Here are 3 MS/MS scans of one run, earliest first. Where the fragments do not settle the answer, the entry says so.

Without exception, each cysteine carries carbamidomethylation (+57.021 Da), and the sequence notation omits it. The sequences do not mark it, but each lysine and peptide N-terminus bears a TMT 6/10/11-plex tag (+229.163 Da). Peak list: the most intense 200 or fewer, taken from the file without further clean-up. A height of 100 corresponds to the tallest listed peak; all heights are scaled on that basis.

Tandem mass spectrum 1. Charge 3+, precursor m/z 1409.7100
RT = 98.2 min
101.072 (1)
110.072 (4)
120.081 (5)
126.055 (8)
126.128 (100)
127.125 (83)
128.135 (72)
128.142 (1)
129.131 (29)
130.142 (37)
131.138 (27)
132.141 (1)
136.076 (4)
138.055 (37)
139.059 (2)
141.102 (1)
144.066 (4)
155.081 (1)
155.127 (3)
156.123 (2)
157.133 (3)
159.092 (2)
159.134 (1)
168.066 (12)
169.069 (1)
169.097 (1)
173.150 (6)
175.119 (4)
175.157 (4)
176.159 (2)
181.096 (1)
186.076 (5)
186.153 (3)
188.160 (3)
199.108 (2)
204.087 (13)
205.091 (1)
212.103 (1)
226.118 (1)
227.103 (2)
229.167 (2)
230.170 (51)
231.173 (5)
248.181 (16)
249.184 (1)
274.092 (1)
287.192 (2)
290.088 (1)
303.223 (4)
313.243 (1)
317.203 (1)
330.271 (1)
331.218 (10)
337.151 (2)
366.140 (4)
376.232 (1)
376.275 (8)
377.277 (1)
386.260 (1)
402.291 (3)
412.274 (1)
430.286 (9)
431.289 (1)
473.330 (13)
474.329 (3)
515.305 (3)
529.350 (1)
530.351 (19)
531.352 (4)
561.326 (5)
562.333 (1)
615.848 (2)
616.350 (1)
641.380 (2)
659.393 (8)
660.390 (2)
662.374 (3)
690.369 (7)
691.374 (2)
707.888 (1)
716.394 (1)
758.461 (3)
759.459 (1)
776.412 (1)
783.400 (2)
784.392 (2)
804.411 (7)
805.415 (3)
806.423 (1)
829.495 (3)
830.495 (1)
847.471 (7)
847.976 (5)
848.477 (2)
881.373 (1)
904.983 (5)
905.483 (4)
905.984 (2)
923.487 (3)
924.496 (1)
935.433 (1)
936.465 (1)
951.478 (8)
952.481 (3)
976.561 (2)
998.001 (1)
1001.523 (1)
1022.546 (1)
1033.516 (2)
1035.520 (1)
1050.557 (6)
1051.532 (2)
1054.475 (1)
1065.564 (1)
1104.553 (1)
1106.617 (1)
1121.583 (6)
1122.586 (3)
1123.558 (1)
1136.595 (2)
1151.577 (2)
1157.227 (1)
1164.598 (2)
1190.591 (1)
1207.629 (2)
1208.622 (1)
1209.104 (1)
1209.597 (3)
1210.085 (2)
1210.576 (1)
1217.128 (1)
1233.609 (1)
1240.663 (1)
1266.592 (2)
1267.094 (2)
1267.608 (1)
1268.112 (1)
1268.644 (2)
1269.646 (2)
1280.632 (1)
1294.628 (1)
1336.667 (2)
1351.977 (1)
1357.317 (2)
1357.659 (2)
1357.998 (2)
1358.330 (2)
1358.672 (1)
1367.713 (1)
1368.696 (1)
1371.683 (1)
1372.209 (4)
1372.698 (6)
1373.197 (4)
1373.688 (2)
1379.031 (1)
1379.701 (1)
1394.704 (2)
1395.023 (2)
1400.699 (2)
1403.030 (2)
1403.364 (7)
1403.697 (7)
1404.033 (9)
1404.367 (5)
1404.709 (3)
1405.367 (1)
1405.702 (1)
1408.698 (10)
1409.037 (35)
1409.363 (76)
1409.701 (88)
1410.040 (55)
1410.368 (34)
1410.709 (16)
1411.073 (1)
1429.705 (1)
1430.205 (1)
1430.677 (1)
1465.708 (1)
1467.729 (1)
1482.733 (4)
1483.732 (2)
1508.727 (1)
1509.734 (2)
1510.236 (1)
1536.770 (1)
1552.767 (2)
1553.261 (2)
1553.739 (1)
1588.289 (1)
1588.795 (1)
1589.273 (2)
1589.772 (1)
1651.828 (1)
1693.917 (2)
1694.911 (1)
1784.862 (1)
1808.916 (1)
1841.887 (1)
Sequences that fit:
1. TVMENFVAFVDKCCAADDKEACFAVEGPK as its M+2 isotope | 99%
Calculated monoisotopic mass: 4224.1175 Da
Explained intensity: 74%
Measured neutral mass: 4226.108 Da (M+2 peak)
Labelled peaks: 376.275 is y1, 473.330 is y2, 530.351 is y3, 659.393 is y4, 758.461 is y5, 829.495 is y6, 976.561 is y7, 1136.595 is y8, 1207.629 is y9, 1336.667 is y10, 1693.917 is y11, 847.471 is y11^2+, 904.983 is y12^2+, 998.001 is y14^2+, 1033.516 is y15^2+, 1372.209 is y18^2+, 1429.705 is y19^2+, 1552.767 is y21^2+, 1588.289 is y22^2+, 331.218 is b1, 430.286 is b2, 561.326 is b3, 690.369 is b4, 804.411 is b5, 951.478 is b6, 1050.557 is b7, 1121.583 is b8, 1268.644 is b9, 1367.713 is b10, 1482.733 is b11, 1151.577 is b16^2+, 1209.104 is b17^2+, 1266.592 is b18^2+, 1509.734 is b20^2+, 641.380 is y4-H2O, 1190.591 is y9-NH3, 412.274 is b2-H2O, 1104.553 is b8-NH3, 1465.708 is b11-NH3, 1536.770 is b21-NH3^2+, 303.223 is a1, 402.291 is a2, 662.374 is a4, 776.412 is a5, 923.487 is a6, 1022.546 is a7, 1240.663 is a9, 1403.030 is precursor-H2O^3+, 1403.364 is precursor-NH3^3+, 1409.037 is precursor^3+, 155.081 is int GP, 120.081 is imm F, 230.170 is tag ion, 126.128 is reporter ion, 127.125 is reporter ion, 128.135 is reporter ion, 128.142 is reporter ion, 129.131 is reporter ion, 130.142 is reporter ion, 131.138 is reporter ion, 132.141 is reporter ion M+1, 231.173 is tag ion M+1, 377.277 is y1 M+1, 431.289 is b2 M+1, 474.329 is y2 M+1, 531.352 is y3 M+1, 562.333 is b3 M+1, 691.374 is b4 M+1, 759.459 is y5 M+1, 805.415 is b5 M+1, 806.423 is b5 M+2, 830.495 is y6 M+1, 847.976 is y11^2+ M+1, 848.477 is y11^2+ M+2, 905.483 is y12^2+ M+1, 905.984 is y12^2+ M+2, 924.496 is a6 M+1, 952.481 is b6 M+1, 1122.586 is b8 M+1, 1208.622 is y9 M+1, 1209.597 is b17^2+ M+1, 1267.094 is b18^2+ M+1, 1269.646 is b9 M+1, 1403.697 is precursor-NH3^3+ M+1, 1404.033 is precursor-NH3^3+ M+2, 1404.367 is precursor-NH3^3+ M+3, 1409.363 is precursor^3+ M+1, 1409.701 is precursor^3+ M+2, 1410.040 is precursor^3+ M+3, 1430.205 is y19^2+ M+1, 1483.732 is b11 M+1, 1510.236 is b20^2+ M+1, 1553.261 is y21^2+ M+1, 1588.795 is y22^2+ M+1, 1694.911 is y11 M+1

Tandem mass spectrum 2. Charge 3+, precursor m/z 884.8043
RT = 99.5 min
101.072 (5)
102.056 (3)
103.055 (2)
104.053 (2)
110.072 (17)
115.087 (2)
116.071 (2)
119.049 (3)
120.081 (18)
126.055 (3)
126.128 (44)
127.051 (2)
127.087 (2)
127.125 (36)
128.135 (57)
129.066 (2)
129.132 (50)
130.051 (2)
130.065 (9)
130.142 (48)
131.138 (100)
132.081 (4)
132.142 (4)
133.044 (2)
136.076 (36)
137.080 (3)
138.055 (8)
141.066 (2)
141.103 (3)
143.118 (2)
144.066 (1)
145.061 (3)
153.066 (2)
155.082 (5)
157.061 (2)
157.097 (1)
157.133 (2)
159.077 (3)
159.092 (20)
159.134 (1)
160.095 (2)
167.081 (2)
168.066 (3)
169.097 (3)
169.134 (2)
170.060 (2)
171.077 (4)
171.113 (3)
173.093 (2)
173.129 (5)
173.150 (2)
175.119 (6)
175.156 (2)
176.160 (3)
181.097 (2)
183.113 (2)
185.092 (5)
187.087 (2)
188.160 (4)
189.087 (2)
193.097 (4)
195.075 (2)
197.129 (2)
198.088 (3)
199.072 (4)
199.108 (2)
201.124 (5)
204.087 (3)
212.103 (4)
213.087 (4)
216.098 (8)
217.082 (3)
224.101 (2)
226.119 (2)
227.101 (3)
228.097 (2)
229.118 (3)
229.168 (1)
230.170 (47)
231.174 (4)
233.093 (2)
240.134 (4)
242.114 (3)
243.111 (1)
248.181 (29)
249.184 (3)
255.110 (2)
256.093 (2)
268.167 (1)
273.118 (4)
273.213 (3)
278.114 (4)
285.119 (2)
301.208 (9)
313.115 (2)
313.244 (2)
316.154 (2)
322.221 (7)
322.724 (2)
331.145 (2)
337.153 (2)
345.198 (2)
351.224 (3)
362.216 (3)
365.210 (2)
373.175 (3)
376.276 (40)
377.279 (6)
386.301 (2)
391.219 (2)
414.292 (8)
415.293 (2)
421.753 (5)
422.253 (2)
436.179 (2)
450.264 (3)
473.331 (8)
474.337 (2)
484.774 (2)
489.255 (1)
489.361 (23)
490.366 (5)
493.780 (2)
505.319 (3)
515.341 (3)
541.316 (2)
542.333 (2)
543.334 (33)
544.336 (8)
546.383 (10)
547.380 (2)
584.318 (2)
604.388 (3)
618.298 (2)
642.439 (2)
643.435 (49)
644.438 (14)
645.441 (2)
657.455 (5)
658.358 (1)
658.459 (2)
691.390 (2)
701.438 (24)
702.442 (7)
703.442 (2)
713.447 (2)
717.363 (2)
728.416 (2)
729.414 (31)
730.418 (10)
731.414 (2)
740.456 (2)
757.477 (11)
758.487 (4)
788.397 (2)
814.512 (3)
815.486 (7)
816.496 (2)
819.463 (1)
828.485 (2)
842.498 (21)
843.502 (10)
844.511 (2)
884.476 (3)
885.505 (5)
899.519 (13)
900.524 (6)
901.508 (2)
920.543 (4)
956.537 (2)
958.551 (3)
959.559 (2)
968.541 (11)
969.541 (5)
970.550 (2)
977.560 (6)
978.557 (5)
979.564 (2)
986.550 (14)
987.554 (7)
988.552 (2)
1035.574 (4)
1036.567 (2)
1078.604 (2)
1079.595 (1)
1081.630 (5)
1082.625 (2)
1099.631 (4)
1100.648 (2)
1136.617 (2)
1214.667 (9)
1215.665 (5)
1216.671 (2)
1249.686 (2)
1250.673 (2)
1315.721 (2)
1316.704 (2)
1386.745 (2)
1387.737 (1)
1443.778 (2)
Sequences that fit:
1. ALEWVGEISGGGDTDYNPALK as its M+2 isotope | 65%
Measured neutral mass: 2651.391 Da (M+2 peak)
Labelled peaks: 376.276 is y1, 489.361 is y2, 657.455 is y4, 301.208 is b1, 414.292 is b2, 543.334 is b3, 729.414 is b4, 828.485 is b5, 1214.667 is b9, 273.213 is a1, 386.301 is a2, 515.341 is a3, 102.056 is imm E, 136.076 is imm Y, 159.092 is imm W, 230.170 is tag ion, 126.128 is reporter ion, 127.125 is reporter ion, 128.135 is reporter ion, 129.132 is reporter ion, 130.142 is reporter ion, 131.138 is reporter ion, 132.142 is reporter ion M+1, 137.080 is imm Y M+1, 160.095 is imm W M+1, 231.174 is tag ion M+1, 377.279 is y1 M+1, 415.293 is b2 M+1, 490.366 is y2 M+1, 544.336 is b3 M+1, 658.459 is y4 M+1, 730.418 is b4 M+1, 1215.665 is b9 M+1, 1216.671 is b9 M+2

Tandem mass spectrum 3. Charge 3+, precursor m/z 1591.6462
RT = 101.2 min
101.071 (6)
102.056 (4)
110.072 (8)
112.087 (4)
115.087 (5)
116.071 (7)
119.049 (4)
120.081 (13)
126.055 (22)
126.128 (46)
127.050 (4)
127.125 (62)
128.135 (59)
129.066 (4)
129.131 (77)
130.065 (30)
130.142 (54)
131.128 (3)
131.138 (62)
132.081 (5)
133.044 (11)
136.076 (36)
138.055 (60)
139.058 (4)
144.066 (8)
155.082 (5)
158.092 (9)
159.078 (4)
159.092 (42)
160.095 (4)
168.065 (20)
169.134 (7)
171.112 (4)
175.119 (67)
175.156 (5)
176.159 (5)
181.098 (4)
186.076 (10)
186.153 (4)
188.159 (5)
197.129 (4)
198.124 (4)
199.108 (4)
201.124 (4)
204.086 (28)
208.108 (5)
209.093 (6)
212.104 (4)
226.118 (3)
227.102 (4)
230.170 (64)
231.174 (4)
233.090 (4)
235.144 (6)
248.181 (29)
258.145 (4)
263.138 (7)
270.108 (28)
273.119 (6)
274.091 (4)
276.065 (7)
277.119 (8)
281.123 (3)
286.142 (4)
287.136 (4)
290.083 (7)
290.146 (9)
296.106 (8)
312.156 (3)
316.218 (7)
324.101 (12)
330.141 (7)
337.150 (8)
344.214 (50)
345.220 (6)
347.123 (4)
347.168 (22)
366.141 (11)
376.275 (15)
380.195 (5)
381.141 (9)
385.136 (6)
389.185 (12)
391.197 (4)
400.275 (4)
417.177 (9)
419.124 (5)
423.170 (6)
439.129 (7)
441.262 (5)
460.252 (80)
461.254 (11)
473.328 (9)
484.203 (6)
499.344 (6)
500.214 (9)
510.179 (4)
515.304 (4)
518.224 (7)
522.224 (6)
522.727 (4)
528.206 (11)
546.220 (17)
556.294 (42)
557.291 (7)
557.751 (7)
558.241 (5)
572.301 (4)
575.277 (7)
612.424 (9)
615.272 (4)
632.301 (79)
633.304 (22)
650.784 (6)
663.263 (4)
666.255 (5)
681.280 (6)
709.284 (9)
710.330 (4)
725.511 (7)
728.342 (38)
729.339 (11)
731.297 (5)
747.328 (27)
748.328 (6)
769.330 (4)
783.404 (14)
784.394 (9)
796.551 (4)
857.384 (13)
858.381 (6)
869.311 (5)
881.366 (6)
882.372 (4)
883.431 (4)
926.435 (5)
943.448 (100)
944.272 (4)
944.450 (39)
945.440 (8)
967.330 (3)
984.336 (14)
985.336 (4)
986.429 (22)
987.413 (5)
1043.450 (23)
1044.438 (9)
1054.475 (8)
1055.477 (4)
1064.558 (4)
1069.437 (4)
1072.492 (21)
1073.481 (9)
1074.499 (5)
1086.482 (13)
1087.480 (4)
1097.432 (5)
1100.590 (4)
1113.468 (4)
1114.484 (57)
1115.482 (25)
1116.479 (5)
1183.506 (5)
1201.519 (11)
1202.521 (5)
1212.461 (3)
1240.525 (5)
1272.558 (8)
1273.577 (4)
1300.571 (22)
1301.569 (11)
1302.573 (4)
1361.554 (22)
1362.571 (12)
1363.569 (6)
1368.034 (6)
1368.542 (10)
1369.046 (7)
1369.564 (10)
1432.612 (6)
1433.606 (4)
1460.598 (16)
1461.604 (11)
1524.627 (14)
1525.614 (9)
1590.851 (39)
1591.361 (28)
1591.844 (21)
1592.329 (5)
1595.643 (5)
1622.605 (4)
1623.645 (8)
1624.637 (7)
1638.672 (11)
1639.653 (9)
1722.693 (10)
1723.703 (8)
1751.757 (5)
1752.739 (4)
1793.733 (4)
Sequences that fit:
1. NPDGDEEGAWCYVADQPGDFEYCDLNYCEEPVDGDLGDR as its M+2 isotope | 80%
2. NPDGDEEGAWCYVADQ(deam)PGDFEYCDLNYCEEPVDGDLGDR as its M+1 isotope | 15%
Measured neutral mass: 4771.917 Da (M+2 peak)
Labelled peaks (top candidate): 175.119 is y1, 290.146 is y2, 347.168 is y3, 460.252 is y4, 575.277 is y5, 632.301 is y6, 747.328 is y7, 943.448 is y9, 1072.492 is y10, 1361.554 is y12, 681.280 is y12^2+, 1524.627 is y13, 1638.672 is y14, 1751.757 is y15, 344.214 is b1, 441.262 is b2, 556.294 is b3, 728.342 is b5, 857.384 is b6, 986.429 is b7, 1043.450 is b8, 1114.484 is b9, 1300.571 is b10, 1460.598 is b11, 1623.645 is b12, 158.092 is y1-NH3, 273.119 is y2-NH3, 330.141 is y3-NH3, 615.272 is y6-NH3, 1054.475 is y10-H2O, 710.330 is b5-H2O, 316.218 is a1, 129.066 is int GA, 155.082 is int PG, 169.134 is int PV-CO, 171.112 is int VA, 197.129 is int PV, 198.124 is int QP-CO, 199.108 is int EP-CO, 209.093 is int EP-H2O, 226.118 is int QP, 227.102 is int EP, 235.144 is int YV-CO, 263.138 is int YV, 270.108 is int PDG, 276.065 is int CD, 277.119 is int FE, 286.142 is int VAD, 290.083 is int CE, 296.106 is int CY-CO, 312.156 is int PVD, 324.101 is int CY, 385.136 is int PDGD, 391.197 is int LNY, 417.177 is int PGDF, 419.124 is int CEE, 423.170 is int CYV, 439.129 is int YCD, 484.203 is int PVDGD, 510.179 is int WCY, 546.220 is int PGDFE, 709.284 is int PGDFEY, 101.071 is imm Q, 102.056 is imm E, 112.087 is imm R-NH3, 120.081 is imm F, 133.044 is imm C(cam), 136.076 is imm Y, 159.092 is imm W, 230.170 is tag ion, 126.128 is reporter ion, 127.125 is reporter ion, 128.135 is reporter ion, 129.131 is reporter ion, 130.142 is reporter ion, 131.138 is reporter ion, 160.095 is imm W M+1, 231.174 is tag ion M+1, 345.220 is b1 M+1, 461.254 is y4 M+1, 633.304 is y6 M+1, 729.339 is b5 M+1, 748.328 is y7 M+1, 858.381 is b6 M+1, 944.450 is y9 M+1, 1055.477 is y10-H2O M+1, 1115.482 is b9 M+1, 1116.479 is b9 M+2, 1301.569 is b10 M+1, 1302.573 is b10 M+2, 1461.604 is b11 M+1, 1624.637 is b12 M+1

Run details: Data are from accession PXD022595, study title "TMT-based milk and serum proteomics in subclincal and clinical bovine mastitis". The biological material was derived from Bos taurus. Naturally occurring bovine mastitis was studied by quantifying milk and serum proteome changes in healthy cows, cows with subclinical mastitis and cows with clinical mastitis. Samples from individual cows were TMT sixplex labelled together with a pooled internal standard and analysed by shotgun LC-MS/MS; these runs are the serum sets. Conditions of this sample: material: serum. Digest: trypsin. Spectra from Q Exactive.